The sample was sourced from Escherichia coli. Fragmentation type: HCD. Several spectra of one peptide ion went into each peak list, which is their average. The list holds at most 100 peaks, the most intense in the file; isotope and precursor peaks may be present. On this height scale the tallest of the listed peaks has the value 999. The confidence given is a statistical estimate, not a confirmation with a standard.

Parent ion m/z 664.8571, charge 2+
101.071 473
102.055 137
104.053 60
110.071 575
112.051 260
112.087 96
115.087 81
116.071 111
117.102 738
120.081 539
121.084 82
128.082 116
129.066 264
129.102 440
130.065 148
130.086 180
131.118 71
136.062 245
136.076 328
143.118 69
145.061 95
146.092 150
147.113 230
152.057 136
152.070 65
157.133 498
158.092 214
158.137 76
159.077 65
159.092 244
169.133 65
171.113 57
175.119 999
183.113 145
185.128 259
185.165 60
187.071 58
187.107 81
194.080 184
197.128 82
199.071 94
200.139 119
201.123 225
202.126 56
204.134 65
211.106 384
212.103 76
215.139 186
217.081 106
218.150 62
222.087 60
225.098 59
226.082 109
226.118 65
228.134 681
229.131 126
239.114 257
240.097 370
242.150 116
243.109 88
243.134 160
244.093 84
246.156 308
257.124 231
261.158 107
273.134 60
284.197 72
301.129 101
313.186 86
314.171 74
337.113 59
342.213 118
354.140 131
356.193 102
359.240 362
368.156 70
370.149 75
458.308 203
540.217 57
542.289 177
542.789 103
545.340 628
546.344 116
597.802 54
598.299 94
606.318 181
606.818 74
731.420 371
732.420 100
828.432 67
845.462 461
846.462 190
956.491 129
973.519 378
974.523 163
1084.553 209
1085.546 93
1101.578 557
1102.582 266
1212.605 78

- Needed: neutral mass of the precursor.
  The neutral mass is 1327.700 Da, from (m/z − 1.00728) × 2.

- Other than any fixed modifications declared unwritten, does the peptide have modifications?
  Nope.

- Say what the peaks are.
  y1 +R: 175.119
y2 +A: 246.156
y3 +L: 359.240
y4 +V: 458.308
y5 +S: 545.340
y6 +W: 731.420
y7 +N: 845.462
y8 +Q: 973.519
y9 +Q: 1101.578
b2 +VQ: 228.134
b3 +Q: 356.193
b5 +QN: 598.299
y1-NH3: 158.092
y2-NH3: 229.131
y3-NH3: 342.213
y7-NH3: 828.432
y8-NH3: 956.491
y9-NH3: 1084.553
y9-H2O++: 542.289
y10-NH3: 1212.605
y10-H2O++: 606.318
b2-NH3: 211.106
a2: 200.139
int(LA-CO): 157.133
int(LA): 185.128
int(SV): 187.107
int(QN): 243.109
int(QQ): 257.124
int(NW-CO): 273.134
int(VLA): 284.197
int(NW): 301.129
Imm-Q: 101.071
Imm-R-NH3: 112.087
Imm-W: 159.092
int(LA-CO) isotope: 158.137
y9-H2O++ isotope: 542.789
y5 isotope: 546.344
y10-H2O++ isotope: 606.818
y6 isotope: 732.420
y7 isotope: 846.462
y8 isotope: 974.523
y9-NH3 isotope: 1085.546
y9 isotope: 1102.582

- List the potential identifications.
  VQQQNWSVLAR
Certainty: very strong
Close rivals: nothing close

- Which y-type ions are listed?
  y1, y2, y3, y4, y5, y6, y7, y8 and y9.

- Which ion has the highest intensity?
  At m/z 175.119: y1, corresponding to the last residue (R), charge 1+.

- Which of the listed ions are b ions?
  b2, b3 and b5.